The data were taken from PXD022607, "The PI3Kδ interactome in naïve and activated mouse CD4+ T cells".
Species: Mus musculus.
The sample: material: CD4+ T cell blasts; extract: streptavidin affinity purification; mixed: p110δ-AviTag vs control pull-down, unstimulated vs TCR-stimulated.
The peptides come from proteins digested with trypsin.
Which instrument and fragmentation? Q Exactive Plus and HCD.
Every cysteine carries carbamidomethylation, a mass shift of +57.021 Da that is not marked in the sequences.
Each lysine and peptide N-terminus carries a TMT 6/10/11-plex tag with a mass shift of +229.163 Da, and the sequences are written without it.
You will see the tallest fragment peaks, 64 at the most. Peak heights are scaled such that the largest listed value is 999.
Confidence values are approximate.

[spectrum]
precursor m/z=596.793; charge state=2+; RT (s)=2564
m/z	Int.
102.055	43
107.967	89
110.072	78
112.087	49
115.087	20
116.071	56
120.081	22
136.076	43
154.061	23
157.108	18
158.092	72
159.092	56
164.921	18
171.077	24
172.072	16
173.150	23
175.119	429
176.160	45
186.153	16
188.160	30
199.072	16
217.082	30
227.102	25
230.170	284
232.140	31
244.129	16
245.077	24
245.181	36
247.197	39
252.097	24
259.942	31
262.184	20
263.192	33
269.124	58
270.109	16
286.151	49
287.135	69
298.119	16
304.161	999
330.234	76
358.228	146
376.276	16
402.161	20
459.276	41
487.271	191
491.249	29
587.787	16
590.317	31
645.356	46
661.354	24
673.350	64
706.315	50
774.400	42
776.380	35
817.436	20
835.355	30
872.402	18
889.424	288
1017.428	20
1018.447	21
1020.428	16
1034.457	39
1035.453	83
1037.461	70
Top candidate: QEWTDER (almost certain, 99%)
PTMs: only the fixed ones
Elemental formula: C48[13C]4H78N13[15N]O18
Theoretical neutral mass: 1191.5723 Da
Matched intensity: 72%
Bonds covered: 6 of 6
Protein match: GRB2-associated-binding protein 3 (Gab3, Q8BSM5)
Protein positions: 585-591
Explained peaks:
102.055  imm. E
112.087  imm. R-NH3
157.108  y1-H2O
158.092  y1-NH3
159.092  imm. W
175.119  y1
199.072  int TD-H2O
217.082  int TD
230.170  tag ion
245.077  int DE
286.151  y2-H2O
287.135  y2-NH3
304.161  y2
330.234  a1
358.228  b1
402.161  y3-NH3
459.276  a2
487.271  b2
587.787  precursor-H2O^2
645.356  a3
673.350  b3
706.315  y5
774.400  b4
835.355  y6
872.402  b5-NH3
889.424  b5